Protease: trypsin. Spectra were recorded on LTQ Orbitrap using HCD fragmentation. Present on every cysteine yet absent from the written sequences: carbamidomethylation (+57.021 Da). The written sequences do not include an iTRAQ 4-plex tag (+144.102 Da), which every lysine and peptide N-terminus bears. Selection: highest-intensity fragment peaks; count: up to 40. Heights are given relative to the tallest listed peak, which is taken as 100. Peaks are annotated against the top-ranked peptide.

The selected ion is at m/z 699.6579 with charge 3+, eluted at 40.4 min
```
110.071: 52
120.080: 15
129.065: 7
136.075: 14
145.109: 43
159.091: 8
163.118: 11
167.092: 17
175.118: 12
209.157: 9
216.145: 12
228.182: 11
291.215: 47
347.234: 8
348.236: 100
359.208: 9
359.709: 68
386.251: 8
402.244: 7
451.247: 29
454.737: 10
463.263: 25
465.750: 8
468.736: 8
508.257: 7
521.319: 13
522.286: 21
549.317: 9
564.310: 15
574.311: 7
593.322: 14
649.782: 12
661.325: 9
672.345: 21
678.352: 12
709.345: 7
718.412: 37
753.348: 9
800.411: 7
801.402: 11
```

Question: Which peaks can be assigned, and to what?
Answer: 291.215 [y1 +K] | 451.247 [y2 +C] | 522.286 [y3 +A] | 593.322 [y4 +A] | 753.348 [y5 +C] | 649.782 [y9++] | 468.736 [b6++] | 110.071 [H immonium] | 120.080 [F immonium] | 159.091 [W immonium] | 145.109 [intact tag]

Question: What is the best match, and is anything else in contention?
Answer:
- MTWHVHCFTCAACK (prob. 99%)